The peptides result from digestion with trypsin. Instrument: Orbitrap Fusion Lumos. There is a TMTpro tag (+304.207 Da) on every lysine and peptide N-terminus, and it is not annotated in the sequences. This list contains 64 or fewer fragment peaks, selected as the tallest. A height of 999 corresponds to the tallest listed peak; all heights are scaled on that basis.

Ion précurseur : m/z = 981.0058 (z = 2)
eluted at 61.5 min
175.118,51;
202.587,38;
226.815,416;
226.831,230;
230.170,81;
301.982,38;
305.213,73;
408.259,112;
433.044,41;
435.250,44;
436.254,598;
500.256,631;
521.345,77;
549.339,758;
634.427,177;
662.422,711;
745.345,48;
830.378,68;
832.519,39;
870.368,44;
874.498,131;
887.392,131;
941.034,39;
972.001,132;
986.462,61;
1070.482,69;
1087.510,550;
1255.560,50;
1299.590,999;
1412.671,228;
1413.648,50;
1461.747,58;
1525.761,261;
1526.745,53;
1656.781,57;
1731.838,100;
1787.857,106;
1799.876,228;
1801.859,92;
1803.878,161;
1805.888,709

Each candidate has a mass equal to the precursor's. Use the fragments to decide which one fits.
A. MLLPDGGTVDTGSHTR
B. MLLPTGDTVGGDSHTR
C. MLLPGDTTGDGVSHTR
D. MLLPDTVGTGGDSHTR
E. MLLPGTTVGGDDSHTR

D
Matched fragment ions of the b and y series: 11 for A, 9 for B, 9 for C, 14 for D and 9 for E.

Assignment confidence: almost certain, 99%
Fragment assignments:
1299.590 → y13
549.339 → b2
662.422 → b3
500.256 → y4
436.254 → b1
1087.510 → y11
1525.761 → y15
1412.671 → y14
634.427 → a3
972.001 → parent-18^2+
887.392 → y9
874.498 → b5
408.259 → a1
521.345 → a2
305.213 → whole tag
1070.482 → y11-17
830.378 → y8
986.462 → y10
1461.747 → b12
175.118 → y1
870.368 → y9-17